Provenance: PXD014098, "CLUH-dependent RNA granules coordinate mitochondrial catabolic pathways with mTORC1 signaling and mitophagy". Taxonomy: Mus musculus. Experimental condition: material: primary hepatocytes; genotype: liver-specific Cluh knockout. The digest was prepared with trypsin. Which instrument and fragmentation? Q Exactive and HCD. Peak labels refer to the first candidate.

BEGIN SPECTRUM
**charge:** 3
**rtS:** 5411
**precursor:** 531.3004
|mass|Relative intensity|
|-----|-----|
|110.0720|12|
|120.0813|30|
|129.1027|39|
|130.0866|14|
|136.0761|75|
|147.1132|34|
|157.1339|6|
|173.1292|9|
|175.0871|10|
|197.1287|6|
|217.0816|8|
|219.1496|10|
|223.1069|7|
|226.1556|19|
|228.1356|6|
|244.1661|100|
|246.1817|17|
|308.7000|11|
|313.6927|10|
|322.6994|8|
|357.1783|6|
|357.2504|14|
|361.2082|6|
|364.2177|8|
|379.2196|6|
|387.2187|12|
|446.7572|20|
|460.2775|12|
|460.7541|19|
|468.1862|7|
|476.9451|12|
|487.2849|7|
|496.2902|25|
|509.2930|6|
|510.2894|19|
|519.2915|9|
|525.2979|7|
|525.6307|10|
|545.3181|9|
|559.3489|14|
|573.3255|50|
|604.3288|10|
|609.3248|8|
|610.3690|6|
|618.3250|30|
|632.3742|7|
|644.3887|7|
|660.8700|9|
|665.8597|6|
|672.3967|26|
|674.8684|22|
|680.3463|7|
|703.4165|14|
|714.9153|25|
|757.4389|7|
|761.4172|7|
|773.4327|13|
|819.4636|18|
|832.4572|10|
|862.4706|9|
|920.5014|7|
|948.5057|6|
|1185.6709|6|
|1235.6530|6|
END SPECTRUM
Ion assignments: 120.0813 F immonium, 129.1027 y1-18, 130.0866 y1-17, 136.0761 Y immonium, 147.1132 y1, 217.0816 int(SE), 226.1556 y2-18, 244.1661 y2, 313.6927 b5-18(2+), 322.6994 b5(2+), 357.2504 y3, 387.2187 b6(2+), 460.7541 b7(2+), 476.9451 y12(3+), 510.2894 b8(2+), 525.2979 parent-18(3+), 525.6307 parent-17(3+), 545.3181 b4, 573.3255 y5, 609.3248 b10-18(2+), 610.3690 int(PRKVE), 618.3250 b10(2+), 644.3887 b5, 665.8597 b11-18(2+), 672.3967 y6, 674.8684 b11(2+), 714.9153 y12(2+), 757.4389 int(PRKVEF), 773.4327 b6, 819.4636 y7, 920.5014 b7, 948.5057 y8, 1235.6530 b10
Match: YPRKVEFVSELPK
Conf.: secure
Also possible: none close
PTMs: none
Chemical formula: C75H118N18O20
Calculated monoisotopic mass: 1590.8770 Da
Error: +1.5 ppm
Intensity explained: 69%
Cleavages seen: 9 of 12
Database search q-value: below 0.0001
Organism: Mus musculus
Precursor neutral mass: 1590.879 Da
Order taken from the database: P2-K4, S9-E10